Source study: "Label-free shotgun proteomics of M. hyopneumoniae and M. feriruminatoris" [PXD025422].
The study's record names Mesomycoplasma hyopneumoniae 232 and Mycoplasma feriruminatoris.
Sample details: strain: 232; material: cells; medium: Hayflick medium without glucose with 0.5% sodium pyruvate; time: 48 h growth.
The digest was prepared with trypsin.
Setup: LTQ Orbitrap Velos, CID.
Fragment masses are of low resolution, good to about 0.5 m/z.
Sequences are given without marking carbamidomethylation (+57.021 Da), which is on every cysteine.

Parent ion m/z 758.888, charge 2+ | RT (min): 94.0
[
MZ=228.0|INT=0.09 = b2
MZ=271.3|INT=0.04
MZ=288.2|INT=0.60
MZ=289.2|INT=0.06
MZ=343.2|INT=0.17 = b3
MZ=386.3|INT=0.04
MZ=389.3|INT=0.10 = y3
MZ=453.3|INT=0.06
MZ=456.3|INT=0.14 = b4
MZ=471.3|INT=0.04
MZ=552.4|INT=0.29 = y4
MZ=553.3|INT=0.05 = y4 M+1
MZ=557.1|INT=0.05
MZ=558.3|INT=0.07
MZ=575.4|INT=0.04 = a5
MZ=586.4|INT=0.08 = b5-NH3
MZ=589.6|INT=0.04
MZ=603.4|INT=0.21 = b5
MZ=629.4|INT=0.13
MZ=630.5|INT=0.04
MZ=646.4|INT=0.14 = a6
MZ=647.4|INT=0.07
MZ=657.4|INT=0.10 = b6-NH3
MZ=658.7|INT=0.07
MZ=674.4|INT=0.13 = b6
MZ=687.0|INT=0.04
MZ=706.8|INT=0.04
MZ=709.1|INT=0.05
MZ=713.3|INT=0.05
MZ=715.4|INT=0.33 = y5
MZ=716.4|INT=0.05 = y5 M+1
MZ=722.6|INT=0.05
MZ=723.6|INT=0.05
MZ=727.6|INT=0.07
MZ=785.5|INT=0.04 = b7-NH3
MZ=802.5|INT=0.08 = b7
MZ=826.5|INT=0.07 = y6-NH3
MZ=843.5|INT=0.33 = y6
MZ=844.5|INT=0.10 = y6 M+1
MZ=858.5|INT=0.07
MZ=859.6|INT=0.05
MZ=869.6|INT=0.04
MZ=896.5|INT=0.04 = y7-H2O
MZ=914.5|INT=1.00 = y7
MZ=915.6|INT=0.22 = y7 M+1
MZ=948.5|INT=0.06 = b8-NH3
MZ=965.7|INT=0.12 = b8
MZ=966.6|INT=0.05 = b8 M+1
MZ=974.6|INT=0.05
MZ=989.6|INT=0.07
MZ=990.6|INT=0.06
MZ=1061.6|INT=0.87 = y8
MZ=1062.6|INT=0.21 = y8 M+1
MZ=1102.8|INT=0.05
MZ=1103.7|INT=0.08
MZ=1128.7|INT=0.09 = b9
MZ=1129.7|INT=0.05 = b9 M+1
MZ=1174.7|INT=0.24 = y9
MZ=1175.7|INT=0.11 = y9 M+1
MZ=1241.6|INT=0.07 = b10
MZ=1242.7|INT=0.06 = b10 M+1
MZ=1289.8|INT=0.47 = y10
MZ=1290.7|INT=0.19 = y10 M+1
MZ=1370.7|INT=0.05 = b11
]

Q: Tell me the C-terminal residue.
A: That is lysine (K).

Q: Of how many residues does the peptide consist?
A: 12 amino acid residues.

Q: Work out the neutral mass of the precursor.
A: Computed: 1515.761 Da. Method: (m/z − 1.00728) × 2.

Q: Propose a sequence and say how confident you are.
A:
#1 NLDLFAQYYIEK: near certain, 99%